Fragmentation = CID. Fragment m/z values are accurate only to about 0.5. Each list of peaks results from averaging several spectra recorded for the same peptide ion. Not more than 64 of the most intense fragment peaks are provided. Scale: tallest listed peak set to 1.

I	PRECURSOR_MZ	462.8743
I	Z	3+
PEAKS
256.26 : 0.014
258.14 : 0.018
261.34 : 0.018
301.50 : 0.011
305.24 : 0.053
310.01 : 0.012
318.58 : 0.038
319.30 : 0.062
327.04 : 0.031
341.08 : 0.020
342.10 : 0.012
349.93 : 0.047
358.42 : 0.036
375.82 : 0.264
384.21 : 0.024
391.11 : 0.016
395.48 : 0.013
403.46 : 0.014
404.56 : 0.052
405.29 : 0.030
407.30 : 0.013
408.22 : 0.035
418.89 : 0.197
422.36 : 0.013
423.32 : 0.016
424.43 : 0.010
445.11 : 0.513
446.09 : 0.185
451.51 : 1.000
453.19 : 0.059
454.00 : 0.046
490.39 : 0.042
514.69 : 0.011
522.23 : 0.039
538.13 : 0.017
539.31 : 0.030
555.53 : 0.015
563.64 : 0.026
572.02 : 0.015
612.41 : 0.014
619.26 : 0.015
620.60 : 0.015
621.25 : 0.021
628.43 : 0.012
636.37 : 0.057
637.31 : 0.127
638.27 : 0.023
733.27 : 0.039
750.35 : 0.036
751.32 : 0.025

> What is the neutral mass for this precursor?
The m/z less the proton mass (1.00728), all multiplied by 3, is 1385.601 Da.

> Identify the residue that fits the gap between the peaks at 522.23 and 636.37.
Taking the difference yields 114.14, in agreement with asparagine (N), residue mass 114.04.

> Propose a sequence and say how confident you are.
KES(ph)IVNNNM(ox)NK (99%)

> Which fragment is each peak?
375.82,y6++
637.31,b5
636.37,y5
490.39,b8++
522.23,y4
750.35,y6
408.22,y3
539.31,b5-H3PO4
384.21,b7-H3PO4++
638.27,b5 iso1

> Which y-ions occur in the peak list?
y3, y4, y5 and y6.

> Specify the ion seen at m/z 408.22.
m/z 408.22 is labelled y3, which refers to the last 3 residues (MNK), charge 1+.